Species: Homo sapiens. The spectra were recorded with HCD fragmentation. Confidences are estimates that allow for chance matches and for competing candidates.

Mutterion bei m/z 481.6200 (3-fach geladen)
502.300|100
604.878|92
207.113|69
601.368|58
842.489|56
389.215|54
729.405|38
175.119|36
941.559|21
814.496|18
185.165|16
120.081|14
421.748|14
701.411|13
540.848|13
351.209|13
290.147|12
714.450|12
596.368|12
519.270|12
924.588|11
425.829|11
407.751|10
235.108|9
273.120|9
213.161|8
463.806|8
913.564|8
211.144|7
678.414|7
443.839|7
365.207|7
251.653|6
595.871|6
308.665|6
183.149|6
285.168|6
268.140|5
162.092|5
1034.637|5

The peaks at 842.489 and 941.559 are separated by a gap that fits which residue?
Here the gap is 99.070, a match for valine (V) with its residue mass of 99.068.

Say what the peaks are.
ion	m/z
y1 +R	175.119
y2 +D	290.147
y3 +V	389.215
y4 +L	502.300
y4^2	251.653
y5 +V	601.368
y6 +L	714.450
y8 +PL	924.588
y9^2 +R	540.848
y10^2 +Q	604.878
y11^2 +F	678.414
b2 +SF	235.108
b4 +QR	519.270
b5^2 +P	308.665
b6 +L	729.405
b6^2	365.207
b7 +L	842.489
b7^2	421.748
b8 +V	941.559
y2-NH3	273.120
y10-H2O^2	595.871
y10-NH3^2	596.368
a2	207.113
a6	701.411
a7	814.496
a8	913.564
internal PL-CO	183.149
internal LV-CO	185.165
internal PL	211.144
internal LV	213.161
internal QR	285.168
F immonium	120.081

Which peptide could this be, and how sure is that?
SFQRPLLVLVDR
Confidence: high, 99%
Close rivals: none close

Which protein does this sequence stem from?
Sec1 family domain-containing protein 1 (SCFD1, Q8WVM8), residues 252 to 263.

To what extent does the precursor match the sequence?
The calculated m/z comes out at 481.6208, for an error of -1.6 ppm.

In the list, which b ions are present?
b2, b4, b5, b6, b7 and b8.